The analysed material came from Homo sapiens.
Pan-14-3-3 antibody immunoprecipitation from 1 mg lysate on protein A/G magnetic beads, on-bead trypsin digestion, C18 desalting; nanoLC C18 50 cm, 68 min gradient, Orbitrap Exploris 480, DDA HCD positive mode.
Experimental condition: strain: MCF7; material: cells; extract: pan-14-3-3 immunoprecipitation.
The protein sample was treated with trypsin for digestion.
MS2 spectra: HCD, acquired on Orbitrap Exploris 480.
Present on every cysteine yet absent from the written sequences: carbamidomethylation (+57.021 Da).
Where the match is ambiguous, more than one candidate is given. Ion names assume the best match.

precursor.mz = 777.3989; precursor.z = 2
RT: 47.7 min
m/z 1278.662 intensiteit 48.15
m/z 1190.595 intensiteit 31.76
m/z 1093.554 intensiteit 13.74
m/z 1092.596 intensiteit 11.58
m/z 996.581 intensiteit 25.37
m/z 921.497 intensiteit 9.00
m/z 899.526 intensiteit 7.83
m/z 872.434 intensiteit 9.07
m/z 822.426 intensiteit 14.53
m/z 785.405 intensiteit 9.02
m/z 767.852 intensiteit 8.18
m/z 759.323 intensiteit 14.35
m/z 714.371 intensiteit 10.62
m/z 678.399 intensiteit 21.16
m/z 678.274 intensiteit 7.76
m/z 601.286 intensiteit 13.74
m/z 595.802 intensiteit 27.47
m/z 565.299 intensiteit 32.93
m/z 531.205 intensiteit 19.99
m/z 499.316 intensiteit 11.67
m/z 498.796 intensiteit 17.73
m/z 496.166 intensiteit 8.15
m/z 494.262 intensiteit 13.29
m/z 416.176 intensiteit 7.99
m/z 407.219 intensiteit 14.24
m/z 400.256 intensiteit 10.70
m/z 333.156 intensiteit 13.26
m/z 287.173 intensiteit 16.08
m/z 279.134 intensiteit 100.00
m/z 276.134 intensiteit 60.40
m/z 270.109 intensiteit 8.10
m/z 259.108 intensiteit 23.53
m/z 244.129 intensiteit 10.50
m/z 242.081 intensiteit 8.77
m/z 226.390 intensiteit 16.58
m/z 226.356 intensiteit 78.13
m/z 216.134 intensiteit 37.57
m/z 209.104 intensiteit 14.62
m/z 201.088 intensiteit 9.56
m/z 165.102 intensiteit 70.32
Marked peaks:
y2 +PY 279.134
y4 +SK 494.262
y5 +A 565.299
y10 1092.596
y12 +GE 1278.662
b2 +FQ 276.134
b3 +G 333.156
b6 +EDT 678.274
b2-17 259.108
internal ASK 287.173
internal IASK 400.256
Call: FQGEDTVVIASKPY
Chance of being right: 99%
PTMs: none
Elemental formula: C71H108N16O23
Monoisotopic mass: 1552.7773 Da
Precursor mass error: +3.8 ppm
Share of listed intensity explained: 38%
Backbone bonds with an ion: 7 of 13
Protein's organism: Homo sapiens
Order not fixed by the main ion series: F1-Q2, D5-T6, V7-I9, S11-K12, P13-Y14